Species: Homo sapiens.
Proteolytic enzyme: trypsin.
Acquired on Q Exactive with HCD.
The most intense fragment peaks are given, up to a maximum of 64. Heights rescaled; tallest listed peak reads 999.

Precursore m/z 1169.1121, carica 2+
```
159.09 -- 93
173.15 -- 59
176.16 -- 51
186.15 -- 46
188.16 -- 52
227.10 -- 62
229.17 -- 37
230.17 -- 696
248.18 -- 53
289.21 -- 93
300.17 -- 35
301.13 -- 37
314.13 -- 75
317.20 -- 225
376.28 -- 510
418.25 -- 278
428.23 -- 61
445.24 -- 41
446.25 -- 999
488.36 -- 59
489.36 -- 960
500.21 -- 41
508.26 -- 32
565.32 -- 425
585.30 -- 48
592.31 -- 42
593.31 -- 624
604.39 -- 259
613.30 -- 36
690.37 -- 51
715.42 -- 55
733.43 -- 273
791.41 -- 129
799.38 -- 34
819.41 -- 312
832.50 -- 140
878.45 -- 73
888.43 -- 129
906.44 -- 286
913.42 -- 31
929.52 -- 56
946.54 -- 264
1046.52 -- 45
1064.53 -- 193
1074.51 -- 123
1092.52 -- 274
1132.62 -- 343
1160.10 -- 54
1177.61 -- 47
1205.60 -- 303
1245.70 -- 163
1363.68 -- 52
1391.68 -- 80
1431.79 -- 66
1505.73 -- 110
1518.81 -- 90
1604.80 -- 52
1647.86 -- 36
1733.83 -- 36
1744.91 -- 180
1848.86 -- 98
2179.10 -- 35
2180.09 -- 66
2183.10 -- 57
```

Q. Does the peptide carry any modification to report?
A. Yes. Reportable: a TMT 6/10/11-plex tag on the N-terminus and a TMT 6/10/11-plex tag on K15.

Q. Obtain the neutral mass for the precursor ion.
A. 2336.210 Da. Working: subtract the proton mass 1.00728 from the m/z, then multiply by 2.

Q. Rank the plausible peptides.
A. [TMT6plex]-SEFPESWLWNVEDLK[TMT6plex] (confident)

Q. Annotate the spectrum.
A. 159.09 = immonium W | 227.10 = internal-PE | 230.17 = intact tag | 289.21 = a1 | 300.17 = internal-WL | 301.13 = internal-WN | 314.13 = internal-PES | 317.20 = b1 | 376.28 = y1 | 418.25 = a2 | 428.23 = b2-18 | 446.25 = b2 | 489.36 = y2 | 500.21 = internal-PESW | 565.32 = a3 | 593.31 = b3 | 604.39 = y3 | 613.30 = internal-PESWL | 690.37 = b4 | 715.42 = y4-18 | 733.43 = y4 | 791.41 = a5 | 799.38 = internal-PESWLW | 819.41 = b5 | 832.50 = y5 | 878.45 = a6 | 888.43 = b6-18 | 906.44 = b6 | 929.52 = y6-17 | 946.54 = y6 | 1064.53 = a7 | 1074.51 = b7-18 | 1092.52 = b7 | 1132.62 = y7 | 1160.10 = parent-18^2+ | 1177.61 = a8 | 1205.60 = b8 | 1245.70 = y8 | 1363.68 = a9 | 1391.68 = b9 | 1431.79 = y9 | 1505.73 = b10 | 1518.81 = y10 | 1604.80 = b11 | 1647.86 = y11 | 1733.83 = b12 | 1744.91 = y12 | 1848.86 = b13